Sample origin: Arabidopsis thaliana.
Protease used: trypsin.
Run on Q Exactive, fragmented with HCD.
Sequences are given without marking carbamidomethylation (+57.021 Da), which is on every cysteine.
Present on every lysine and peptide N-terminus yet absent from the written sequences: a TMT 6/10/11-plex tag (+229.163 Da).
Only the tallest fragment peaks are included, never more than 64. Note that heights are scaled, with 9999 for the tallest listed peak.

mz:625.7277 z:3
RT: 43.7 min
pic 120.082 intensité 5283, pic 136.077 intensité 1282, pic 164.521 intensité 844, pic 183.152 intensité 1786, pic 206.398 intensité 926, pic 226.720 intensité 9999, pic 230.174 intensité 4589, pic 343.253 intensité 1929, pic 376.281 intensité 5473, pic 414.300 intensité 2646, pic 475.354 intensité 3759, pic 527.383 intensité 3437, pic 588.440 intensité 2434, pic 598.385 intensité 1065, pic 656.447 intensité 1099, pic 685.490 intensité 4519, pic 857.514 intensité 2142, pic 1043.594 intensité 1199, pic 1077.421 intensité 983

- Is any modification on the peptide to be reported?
  Nope.

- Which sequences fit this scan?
  ALLQSDVSFPLVK (prob. 99%)

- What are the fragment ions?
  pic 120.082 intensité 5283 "F immonium", pic 136.077 intensité 1282 "unknown", pic 164.521 intensité 844 "unknown", pic 183.152 intensité 1786 "unknown", pic 206.398 intensité 926 "unknown", pic 226.720 intensité 9999 "unknown", pic 230.174 intensité 4589 "cleaved tag", pic 343.253 intensité 1929 "y4^2", pic 376.281 intensité 5473 "y1", pic 414.300 intensité 2646 "b2", pic 475.354 intensité 3759 "y2", pic 527.383 intensité 3437 "b3", pic 588.440 intensité 2434 "y3", pic 598.385 intensité 1065 "unknown", pic 656.447 intensité 1099 "unknown", pic 685.490 intensité 4519 "y4", pic 857.514 intensité 2142 "b6", pic 1043.594 intensité 1199 "b8", pic 1077.421 intensité 983 "unknown"

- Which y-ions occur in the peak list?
  y1, y2, y3 and y4.

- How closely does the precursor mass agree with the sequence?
  +17.6 ppm, based on a calculated m/z of 625.7167.

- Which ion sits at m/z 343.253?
  m/z 343.253 corresponds to y4^2, i.e. the last 4 residues (PLVK), charge 2+.